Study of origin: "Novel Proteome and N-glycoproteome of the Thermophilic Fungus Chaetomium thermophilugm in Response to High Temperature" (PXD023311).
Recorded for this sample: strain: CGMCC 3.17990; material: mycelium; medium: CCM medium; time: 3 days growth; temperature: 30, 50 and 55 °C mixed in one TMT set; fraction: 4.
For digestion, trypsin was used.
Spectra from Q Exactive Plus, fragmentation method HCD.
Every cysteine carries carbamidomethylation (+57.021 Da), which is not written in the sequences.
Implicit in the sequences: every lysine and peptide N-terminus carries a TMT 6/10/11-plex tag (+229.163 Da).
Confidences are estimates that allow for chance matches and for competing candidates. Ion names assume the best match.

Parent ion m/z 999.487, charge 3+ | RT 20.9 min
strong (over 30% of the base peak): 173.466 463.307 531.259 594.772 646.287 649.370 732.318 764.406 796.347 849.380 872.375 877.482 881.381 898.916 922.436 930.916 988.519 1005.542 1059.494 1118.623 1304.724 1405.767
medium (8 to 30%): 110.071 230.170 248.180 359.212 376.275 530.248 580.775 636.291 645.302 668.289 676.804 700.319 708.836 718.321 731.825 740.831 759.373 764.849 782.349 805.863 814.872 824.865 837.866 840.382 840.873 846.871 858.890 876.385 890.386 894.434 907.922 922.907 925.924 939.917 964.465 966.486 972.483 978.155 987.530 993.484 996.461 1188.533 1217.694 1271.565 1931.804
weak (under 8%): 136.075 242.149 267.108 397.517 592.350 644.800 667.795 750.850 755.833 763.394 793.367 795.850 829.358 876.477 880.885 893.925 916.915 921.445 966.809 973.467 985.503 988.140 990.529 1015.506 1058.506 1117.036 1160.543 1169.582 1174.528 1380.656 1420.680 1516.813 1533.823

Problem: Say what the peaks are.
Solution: 376.275 -> y_1 +K; 463.307 -> y_2 +S; 592.350 -> y_3 +E; 649.370 -> y_4 +G; 764.406 -> y_5 +D; 877.482 -> y_6 +L; 1005.542 -> y_7 +Q; 1118.623 -> y_8 +I; 1217.694 -> y_9 +V; 1304.724 -> y_10 +S; 1405.767 -> y_11 +T; 1533.823 -> y_12 +Q; 359.212 -> b_1 +E; 531.259 -> b_3 +GN[Deamidated]; 646.287 -> b_4 +D; 759.373 -> b_5 +L; 922.436 -> b_6 +Y; 1059.494 -> b_7 +H; 530.248 -> b_7^2; 1188.533 -> b_8 +E; 594.772 -> b_8^2; 668.289 -> b_9^2 +M[Oxidation]; 732.318 -> b_10^2 +Q; 796.347 -> b_11^2 +Q; 846.871 -> b_12^2 +T; 890.386 -> b_13^2 +S; 939.917 -> b_14^2 +V; 996.461 -> b_15^2 +I; 1117.036 -> b_17^2 +QL; 987.530 -> y_7-H2O; 988.519 -> y_7-NH3; 1516.813 -> y_12-NH3; 1271.565 -> b_9-CH4SO; 837.866 -> b_12-H2O^2; 881.381 -> b_13-H2O^2; 930.916 -> b_14-H2O^2; 894.434 -> a_6; 1160.543 -> a_8; 978.155 -> precursor-CH4SO^3; 993.484 -> precursor-H2O^3; 242.149 -> internal IQ; 267.108 -> internal HE; 110.071 -> immonium H; 136.075 -> immonium Y; 230.170 -> whole tag

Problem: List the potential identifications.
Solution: EGN[Deamidated]DLYHEM[Oxidation]QQTSVIQLDGESK
P(correct): 98%
Could also be: none close

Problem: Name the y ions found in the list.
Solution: y1, y2, y3, y4, y5, y6, y7, y8, y9, y10, y11 and y12.

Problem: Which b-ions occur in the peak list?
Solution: b1, b3, b4, b5, b6, b7, b8, b9, b10, b11, b12, b13, b14, b15 and b17.

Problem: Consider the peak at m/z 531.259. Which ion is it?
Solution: The signal at m/z 531.259 is annotated b_3: the first 3 residues (EGN), charge 1+.